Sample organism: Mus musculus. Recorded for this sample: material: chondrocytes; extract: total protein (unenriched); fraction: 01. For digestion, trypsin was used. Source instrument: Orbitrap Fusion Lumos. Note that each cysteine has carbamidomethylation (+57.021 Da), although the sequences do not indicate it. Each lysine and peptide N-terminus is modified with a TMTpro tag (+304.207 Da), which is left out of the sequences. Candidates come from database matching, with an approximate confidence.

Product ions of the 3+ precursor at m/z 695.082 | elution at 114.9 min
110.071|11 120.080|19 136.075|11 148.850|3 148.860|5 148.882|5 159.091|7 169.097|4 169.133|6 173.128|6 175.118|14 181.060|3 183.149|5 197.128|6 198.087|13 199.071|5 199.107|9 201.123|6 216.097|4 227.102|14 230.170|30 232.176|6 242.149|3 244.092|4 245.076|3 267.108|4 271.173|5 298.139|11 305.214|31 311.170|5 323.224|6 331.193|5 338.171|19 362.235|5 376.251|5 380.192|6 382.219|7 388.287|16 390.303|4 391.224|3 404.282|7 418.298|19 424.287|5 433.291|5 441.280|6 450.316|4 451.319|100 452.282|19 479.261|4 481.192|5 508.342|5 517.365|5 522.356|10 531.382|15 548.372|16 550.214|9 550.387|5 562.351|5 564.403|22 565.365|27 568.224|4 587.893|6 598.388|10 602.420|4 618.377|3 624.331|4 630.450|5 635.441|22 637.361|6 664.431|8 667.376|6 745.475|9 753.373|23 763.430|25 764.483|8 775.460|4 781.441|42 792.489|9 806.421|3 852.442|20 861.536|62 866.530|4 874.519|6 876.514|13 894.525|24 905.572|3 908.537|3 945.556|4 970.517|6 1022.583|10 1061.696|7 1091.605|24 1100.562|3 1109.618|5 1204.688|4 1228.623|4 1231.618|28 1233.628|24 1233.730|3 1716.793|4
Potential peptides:
- FIESIQSIPEALK - 99%
Molecular formula: C84[13C]14H161N17[15N]4O27
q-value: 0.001
Organism: Mus musculus
Observed mass: 2082.224 Da
Annotated peaks: {"120.080": "immonium F", "298.139": "int(PEA)", "305.214": "intact tag", "424.287": "a1", "451.319": "y1", "452.282": "b1", "564.403": "y2", "565.365": "b2", "635.441": "y3", "763.430": "b4-18", "764.483": "y4", "781.441": "b4", "861.536": "y5", "866.530": "a5", "876.514": "b5-18", "894.525": "b5", "1022.583": "b6", "1091.605": "b7-18", "1109.618": "b7", "1204.688": "b8-18"}